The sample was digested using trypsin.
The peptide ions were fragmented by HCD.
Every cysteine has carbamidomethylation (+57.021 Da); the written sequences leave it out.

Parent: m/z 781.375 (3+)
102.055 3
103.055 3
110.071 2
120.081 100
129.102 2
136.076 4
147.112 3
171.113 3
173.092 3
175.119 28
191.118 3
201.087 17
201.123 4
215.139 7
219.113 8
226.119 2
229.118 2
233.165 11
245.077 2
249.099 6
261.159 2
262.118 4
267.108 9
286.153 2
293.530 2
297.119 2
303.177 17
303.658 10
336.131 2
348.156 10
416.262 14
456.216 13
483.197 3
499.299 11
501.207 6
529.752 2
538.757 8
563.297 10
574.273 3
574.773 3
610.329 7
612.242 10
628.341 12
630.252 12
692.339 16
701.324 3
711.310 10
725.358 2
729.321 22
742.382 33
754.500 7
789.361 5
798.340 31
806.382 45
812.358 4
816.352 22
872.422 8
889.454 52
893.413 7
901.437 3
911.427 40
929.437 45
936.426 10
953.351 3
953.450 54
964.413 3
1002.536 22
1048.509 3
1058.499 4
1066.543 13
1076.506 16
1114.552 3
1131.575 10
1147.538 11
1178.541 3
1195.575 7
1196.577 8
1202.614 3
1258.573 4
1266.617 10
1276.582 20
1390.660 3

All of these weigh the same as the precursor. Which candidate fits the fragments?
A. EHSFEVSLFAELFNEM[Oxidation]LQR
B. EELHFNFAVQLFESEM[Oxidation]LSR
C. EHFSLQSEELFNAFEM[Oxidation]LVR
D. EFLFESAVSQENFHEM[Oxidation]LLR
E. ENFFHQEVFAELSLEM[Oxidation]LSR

Candidate A, EHSFEVSLFAELFNEM[Oxidation]LQR.

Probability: 99%
Peak identities:
a_1	102.055
immonium H	110.071
immonium F	120.081
AE-CO internal	173.092
y_1	175.119
FA-CO internal	191.118
AE internal	201.087
SL internal	201.123
FA internal	219.113
EV internal	229.118
LF-CO internal	233.165
b_2-H2O	249.099
LF internal	261.159
FN internal	262.118
b_2	267.108
y_2-NH3	286.153
y_2	303.177
b_3-H2O	336.131
FAE internal	348.156
y_3	416.262
b_8-H2O++	456.216
b_4-H2O	483.197
y_4-CH4SO	499.299
b_4	501.207
b_9-H2O++	529.752
b_9++	538.757
y_4	563.297
b_10++	574.273
b_10++ isotope	574.773
b_5-H2O	612.242
y_5-CH4SO	628.341
b_5	630.252
y_5	692.339
a_6	701.324
b_6-H2O	711.310
b_6	729.321
y_6-CH4SO	742.382
y_6-NH3	789.361
b_7-H2O	798.340
y_6	806.382
b_7	816.352
y_7-CH4SO	889.454
a_8	901.437
b_8-H2O	911.427
b_8	929.437
y_7-NH3	936.426
y_7	953.450
y_8-CH4SO	1002.536
a_9	1048.509
b_9-H2O	1058.499
y_8	1066.543
b_9	1076.506
y_9-CH4SO	1131.575
b_10	1147.538
y_9-NH3	1178.541
y_9	1195.575
y_9 isotope	1196.577
y_10-CH4SO	1202.614
b_11-H2O	1258.573
y_10	1266.617
b_11	1276.582